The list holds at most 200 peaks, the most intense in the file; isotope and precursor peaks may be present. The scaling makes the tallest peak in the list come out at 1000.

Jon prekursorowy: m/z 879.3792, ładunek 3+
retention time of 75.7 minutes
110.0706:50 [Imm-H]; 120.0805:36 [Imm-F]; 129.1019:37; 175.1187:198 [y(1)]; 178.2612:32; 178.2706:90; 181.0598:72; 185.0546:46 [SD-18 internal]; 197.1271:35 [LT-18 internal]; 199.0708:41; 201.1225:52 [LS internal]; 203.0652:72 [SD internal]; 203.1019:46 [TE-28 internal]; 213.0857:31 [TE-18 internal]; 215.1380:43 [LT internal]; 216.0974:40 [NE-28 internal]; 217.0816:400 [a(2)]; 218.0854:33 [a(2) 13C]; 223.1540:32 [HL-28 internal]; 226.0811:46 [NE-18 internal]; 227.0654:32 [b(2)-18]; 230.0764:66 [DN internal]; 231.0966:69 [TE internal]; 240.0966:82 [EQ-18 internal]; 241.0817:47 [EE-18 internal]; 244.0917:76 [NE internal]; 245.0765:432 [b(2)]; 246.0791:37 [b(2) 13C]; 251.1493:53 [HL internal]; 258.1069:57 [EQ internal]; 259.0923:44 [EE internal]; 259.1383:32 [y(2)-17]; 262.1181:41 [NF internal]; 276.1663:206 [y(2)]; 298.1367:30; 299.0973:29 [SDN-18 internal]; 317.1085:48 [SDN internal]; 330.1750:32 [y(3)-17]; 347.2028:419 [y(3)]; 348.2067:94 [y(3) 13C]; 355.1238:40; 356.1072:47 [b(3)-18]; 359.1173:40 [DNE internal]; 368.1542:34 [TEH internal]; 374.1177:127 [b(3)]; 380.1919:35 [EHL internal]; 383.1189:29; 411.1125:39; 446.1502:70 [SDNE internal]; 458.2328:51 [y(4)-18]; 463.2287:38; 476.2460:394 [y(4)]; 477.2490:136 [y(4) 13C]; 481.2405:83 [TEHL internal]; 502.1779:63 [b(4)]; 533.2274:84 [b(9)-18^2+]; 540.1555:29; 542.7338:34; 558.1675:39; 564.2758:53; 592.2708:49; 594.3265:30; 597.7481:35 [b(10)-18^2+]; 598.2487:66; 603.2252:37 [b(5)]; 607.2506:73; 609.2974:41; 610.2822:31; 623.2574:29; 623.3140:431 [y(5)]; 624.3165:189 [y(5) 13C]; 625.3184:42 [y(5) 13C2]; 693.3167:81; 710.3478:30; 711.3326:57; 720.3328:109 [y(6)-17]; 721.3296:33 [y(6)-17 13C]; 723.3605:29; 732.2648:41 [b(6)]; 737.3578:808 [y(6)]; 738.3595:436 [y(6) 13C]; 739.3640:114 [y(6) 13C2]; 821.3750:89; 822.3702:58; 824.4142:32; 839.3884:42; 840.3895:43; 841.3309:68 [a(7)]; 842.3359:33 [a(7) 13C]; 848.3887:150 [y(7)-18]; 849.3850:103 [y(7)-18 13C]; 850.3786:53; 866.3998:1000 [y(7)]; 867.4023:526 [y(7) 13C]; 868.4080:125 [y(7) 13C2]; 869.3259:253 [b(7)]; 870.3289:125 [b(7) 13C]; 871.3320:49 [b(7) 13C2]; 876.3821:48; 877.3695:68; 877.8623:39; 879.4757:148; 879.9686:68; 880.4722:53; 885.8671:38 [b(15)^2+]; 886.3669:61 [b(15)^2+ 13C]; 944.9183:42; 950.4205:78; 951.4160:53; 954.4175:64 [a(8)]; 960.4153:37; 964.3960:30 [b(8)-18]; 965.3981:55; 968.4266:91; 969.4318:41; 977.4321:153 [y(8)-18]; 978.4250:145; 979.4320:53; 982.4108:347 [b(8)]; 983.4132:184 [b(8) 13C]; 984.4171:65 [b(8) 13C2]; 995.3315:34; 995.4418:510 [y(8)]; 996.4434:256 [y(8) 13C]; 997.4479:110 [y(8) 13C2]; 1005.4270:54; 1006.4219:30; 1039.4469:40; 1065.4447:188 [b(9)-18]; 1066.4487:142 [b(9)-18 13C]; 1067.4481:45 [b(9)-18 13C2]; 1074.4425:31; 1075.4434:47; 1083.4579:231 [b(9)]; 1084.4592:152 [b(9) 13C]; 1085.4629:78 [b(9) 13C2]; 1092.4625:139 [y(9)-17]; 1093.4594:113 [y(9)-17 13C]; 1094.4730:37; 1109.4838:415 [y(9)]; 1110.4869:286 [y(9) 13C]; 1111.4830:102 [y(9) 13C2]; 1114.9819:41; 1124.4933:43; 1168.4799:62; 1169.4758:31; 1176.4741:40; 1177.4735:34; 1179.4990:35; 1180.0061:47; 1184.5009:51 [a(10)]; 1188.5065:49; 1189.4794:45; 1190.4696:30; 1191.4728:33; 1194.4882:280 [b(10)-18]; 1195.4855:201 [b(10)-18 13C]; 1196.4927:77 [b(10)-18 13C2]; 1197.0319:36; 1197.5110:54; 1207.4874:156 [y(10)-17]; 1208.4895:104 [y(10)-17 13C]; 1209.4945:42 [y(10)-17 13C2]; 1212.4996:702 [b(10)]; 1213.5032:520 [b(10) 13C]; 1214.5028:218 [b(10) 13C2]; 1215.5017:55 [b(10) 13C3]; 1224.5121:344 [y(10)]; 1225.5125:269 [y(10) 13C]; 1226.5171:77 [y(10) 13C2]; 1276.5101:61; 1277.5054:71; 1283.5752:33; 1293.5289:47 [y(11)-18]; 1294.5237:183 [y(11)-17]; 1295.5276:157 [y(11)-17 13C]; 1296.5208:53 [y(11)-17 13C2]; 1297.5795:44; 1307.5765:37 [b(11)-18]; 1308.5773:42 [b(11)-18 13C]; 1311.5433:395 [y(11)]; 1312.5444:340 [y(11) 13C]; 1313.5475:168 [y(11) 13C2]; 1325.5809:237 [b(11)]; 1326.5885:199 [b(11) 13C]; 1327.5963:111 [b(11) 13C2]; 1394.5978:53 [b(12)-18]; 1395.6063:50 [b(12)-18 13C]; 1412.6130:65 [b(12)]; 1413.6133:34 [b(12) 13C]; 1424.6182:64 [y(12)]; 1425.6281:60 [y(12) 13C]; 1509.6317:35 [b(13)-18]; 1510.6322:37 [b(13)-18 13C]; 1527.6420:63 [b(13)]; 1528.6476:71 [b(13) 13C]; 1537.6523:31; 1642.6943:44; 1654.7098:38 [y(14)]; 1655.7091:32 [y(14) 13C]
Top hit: DEEQTEHLTELSDNEENFEATR (confident)
Modified residues: none
Elemental formula: C107H162N30O48
Calculated monoisotopic mass: 2635.1158 Da
Precursor mass error: -0.0 ppm
Intensity explained: 84%
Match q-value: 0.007
Protein match: Condensin complex subunit 3 (YCG1, Q06680)
Precursor neutral mass: 2635.116 Da
Peptide ends: one end was not made by the enzyme
Residues the ladder does not order: D1-E2

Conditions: The sample is from Saccharomyces cerevisiae. Experimental condition: material: recombinant Sgo1 (350-590) with Ycg1 (6-932, delta 499-555)-Brn1 (384-529); treatment: BS3 crosslinking; extract: gel band, trypsin digest. Peptides were generated by digestion with trypsin. For these measurements the instrument was Orbitrap Fusion Lumos.